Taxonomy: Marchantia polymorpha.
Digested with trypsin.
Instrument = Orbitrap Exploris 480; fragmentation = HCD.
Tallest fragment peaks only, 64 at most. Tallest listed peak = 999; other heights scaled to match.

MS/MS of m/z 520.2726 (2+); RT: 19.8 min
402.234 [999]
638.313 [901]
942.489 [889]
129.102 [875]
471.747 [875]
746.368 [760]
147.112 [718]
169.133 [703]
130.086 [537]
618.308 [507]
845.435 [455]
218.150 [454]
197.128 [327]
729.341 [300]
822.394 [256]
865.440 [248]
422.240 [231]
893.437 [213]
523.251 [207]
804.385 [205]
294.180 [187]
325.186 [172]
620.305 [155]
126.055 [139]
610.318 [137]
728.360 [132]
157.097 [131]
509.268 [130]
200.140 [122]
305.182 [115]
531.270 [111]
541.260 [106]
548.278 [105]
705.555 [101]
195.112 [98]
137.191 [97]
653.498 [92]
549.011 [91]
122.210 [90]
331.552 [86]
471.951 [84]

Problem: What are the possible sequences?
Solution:
1) PPVQSEPSAK (confidence 0.99)

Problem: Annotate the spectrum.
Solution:
129.102	y1-H2O+
130.086	y1-NH3+
147.112	y1+
169.133	internal-PV-CO
195.112	b2+
197.128	internal-PV
200.140	y2-H2O+
218.150	y2+
294.180	b3+
305.182	y3+
325.186	internal-PVQ
402.234	y4+
422.240	b4+
471.747	y9++
509.268	b5+
531.270	y5+
541.260	internal-PVQSE
610.318	a6+
618.308	y6+
620.305	b6-H2O+
638.313	b6+
728.360	y7-H2O+
729.341	y7-NH3+
746.368	y7+
804.385	b8-H2O+
822.394	b8+
845.435	y8+
865.440	a9+
893.437	b9+
942.489	y9+

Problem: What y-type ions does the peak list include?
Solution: y1, y2, y3, y4, y5, y6, y7, y8 and y9.

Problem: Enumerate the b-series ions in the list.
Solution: b2, b3, b4, b5, b6, b8 and b9.

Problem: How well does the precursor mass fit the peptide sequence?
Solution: -3.8 ppm, based on a calculated m/z of 520.2746.

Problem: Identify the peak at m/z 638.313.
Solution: The ion b6+ gives the peak at m/z 638.313; it corresponds to the first 6 residues (PPVQSE), charge 1+.